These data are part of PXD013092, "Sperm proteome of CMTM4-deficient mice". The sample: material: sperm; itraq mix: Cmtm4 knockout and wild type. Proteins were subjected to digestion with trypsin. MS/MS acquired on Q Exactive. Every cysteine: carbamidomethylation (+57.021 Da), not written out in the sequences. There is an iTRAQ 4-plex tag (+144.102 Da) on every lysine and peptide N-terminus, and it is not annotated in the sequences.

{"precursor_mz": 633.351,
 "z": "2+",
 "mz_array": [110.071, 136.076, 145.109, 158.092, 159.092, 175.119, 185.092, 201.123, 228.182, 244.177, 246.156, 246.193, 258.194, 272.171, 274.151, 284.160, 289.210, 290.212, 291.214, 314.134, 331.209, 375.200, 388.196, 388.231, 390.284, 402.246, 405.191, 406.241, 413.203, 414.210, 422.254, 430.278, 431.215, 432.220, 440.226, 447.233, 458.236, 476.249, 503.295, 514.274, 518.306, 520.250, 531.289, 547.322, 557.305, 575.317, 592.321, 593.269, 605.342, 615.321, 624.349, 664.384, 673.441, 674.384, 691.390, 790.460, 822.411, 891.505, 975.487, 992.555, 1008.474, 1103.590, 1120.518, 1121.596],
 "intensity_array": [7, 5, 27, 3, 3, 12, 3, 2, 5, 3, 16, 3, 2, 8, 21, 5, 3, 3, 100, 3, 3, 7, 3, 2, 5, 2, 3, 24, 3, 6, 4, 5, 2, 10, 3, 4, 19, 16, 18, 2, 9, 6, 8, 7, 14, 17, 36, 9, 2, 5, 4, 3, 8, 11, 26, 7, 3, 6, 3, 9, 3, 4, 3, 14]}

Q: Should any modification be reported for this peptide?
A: No, nothing to report.

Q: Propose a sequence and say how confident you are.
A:
* ETTVVWDK [99%]

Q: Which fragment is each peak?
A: whole tag = 145.109 | Imm-W = 159.092 | internal TV = 201.123 | a1 = 246.156 | b1 = 274.151 | y1 = 291.214 | b2 = 375.200 | y2-H2O = 388.231 | y2 = 406.241 | b3-H2O = 458.236 | b3 = 476.249 | a4 = 547.322 | b4-H2O = 557.305 | b4 = 575.317 | y3 = 592.321 | p-H2O^2 = 624.349 | b5 = 674.384 | y4 = 691.390 | y5 = 790.460 | y6 = 891.505 | b7 = 975.487 | y7 = 992.555